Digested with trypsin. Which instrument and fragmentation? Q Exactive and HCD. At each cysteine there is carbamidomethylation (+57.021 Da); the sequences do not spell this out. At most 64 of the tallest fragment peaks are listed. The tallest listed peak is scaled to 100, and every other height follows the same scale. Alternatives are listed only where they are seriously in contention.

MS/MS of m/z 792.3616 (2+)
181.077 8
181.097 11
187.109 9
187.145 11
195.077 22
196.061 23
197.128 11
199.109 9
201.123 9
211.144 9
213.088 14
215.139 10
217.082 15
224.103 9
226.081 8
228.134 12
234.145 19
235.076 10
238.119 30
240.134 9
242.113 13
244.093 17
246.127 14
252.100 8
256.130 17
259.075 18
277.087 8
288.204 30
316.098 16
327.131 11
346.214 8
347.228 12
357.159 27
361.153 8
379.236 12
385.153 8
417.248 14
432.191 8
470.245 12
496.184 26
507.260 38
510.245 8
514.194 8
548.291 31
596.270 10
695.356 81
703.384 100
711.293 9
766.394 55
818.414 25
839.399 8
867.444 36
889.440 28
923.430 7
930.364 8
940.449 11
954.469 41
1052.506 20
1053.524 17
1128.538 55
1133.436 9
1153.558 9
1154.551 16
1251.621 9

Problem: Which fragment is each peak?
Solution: {"b2-CH4SO+": 213.088, "y2+": 234.145, "int(GPT-H2O)": 238.119, "int(GPT)": 256.130, "b2-H2O+": 259.075, "b2+": 277.087, "b3-H2O+": 316.098, "y3+": 347.228, "int(PVC)": 357.159, "int(CLS)": 361.153, "int(PVCL)": 470.245, "y4+": 507.260, "b5-H2O+": 514.194, "y6+": 703.384, "y7+": 818.414, "y8+": 889.440, "y9+": 1052.506, "y10+": 1153.558}

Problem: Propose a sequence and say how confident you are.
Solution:
1) EM[+15.9949]GPTYADPVCLSK (99%)

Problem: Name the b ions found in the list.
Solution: b2.

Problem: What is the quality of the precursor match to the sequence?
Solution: Error in ppm: +5.0 (calculated m/z 792.3576).

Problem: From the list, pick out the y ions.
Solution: y2, y3, y4, y6, y7, y8, y9 and y10.

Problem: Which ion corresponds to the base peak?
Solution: The peak at m/z 703.384 comes from y6+, that is, the last 6 residues (PVCLSK), charge 1+.